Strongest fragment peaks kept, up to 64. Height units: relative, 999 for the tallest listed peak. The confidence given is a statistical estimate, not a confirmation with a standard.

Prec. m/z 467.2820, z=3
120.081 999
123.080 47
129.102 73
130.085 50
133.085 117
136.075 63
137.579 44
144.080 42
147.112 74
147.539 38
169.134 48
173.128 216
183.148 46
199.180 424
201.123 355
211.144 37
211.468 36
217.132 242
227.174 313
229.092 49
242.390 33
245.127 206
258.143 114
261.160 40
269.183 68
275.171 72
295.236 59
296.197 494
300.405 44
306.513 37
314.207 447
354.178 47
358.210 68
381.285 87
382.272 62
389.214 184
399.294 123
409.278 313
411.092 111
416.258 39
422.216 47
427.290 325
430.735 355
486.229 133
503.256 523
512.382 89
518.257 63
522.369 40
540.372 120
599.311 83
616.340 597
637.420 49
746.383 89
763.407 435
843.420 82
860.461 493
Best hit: ILSLLPFLNNQK
Assignment confidence: 99%
Modifications: none
Theoretical neutral mass: 1398.8235 Da
Mass error: +0.5 ppm
Share of listed intensity explained: 87%
Protein: Small ribosomal subunit protein bS18c (rps18, P56807)
Position in protein: 71-82
Taxon: Arabidopsis thaliana
Measured neutral mass: 1398.824 Da
Order not fixed by the main ion series: none
Fragment annotation: y1 = 147.112, y2 = 275.171, y3 = 389.214, y4 = 503.256, y5 = 616.340, y6 = 763.407, y7 = 860.461, y7(2+) = 430.735, b2 = 227.174, b3 = 314.207, b4 = 427.290, b5 = 540.372, y1-H2O = 129.102, y1-NH3 = 130.085, y2-NH3 = 258.143, y4-NH3 = 486.229, y5-NH3 = 599.311, y6-NH3 = 746.383, b3-H2O = 296.197, b4-H2O = 409.278, b5-H2O = 522.369, a2 = 199.180, a4 = 399.294, a5 = 512.382, internal LS-CO = 173.128, internal LP-CO = 183.148, internal LS = 201.123, internal LP = 211.144, internal PF-CO = 217.132, internal NN = 229.092, internal PF = 245.127, internal FL = 261.160, internal LPF = 358.210, Imm-F = 120.081

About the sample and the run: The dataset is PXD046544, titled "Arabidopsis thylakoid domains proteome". organism=Arabidopsis thaliana. Sample conditions: strain: Col-0; genotype: wild type; material: thylakoid stroma lamellae fraction. Proteins were cut into peptides with trypsin. Data were collected with HCD fragmentation on Q Exactive.